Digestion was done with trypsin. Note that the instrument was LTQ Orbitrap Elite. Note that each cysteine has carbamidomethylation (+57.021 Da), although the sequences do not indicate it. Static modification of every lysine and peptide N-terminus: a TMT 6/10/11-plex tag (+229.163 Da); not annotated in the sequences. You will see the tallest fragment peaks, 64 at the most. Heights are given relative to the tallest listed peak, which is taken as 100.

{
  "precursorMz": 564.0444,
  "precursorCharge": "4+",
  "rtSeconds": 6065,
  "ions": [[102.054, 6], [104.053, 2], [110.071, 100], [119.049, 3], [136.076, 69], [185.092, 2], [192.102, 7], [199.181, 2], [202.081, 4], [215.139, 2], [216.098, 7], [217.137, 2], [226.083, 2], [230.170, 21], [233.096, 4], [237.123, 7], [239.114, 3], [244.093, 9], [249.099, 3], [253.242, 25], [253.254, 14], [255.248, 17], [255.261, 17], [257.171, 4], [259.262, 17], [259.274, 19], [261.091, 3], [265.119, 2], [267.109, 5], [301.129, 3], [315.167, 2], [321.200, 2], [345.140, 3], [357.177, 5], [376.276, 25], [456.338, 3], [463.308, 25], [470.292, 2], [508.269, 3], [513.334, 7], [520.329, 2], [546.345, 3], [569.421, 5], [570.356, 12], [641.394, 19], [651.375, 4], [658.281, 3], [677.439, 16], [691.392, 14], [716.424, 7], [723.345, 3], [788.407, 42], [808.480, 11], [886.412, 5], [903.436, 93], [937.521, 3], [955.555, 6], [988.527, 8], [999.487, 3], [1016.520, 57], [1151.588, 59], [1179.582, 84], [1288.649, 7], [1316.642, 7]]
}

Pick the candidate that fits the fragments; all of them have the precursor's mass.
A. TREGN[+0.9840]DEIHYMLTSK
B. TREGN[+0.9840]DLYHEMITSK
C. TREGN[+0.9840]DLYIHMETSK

Candidate B. Series b and y, matched ions: 7 for A, 11 for B and 6 for C.

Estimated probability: 0.95
Explained peaks: 110.071 -> imm H; 903.436 -> b6; 1179.582 -> b8; 136.076 -> imm Y; 1151.588 -> a8; 1016.520 -> b7; 788.407 -> b5; 376.276 -> y1; 463.308 -> y2; 230.170 -> whole tag; 677.439 -> y4; 808.480 -> y5; 988.527 -> a7; 1316.642 -> b9; 1288.649 -> a9; 102.054 -> imm E; 886.412 -> b6-NH3; 267.109 -> internal HE; 233.096 -> internal EM-CO; 301.129 -> internal YH; 239.114 -> internal HE-CO; 546.345 -> y3-H2O; 937.521 -> y6; 249.099 -> internal HE-H2O; 261.091 -> internal EM; 723.345 -> b10²⁺; 999.487 -> b7-NH3; 215.139 -> internal IT; 104.053 -> imm M; 470.292 -> b2-NH3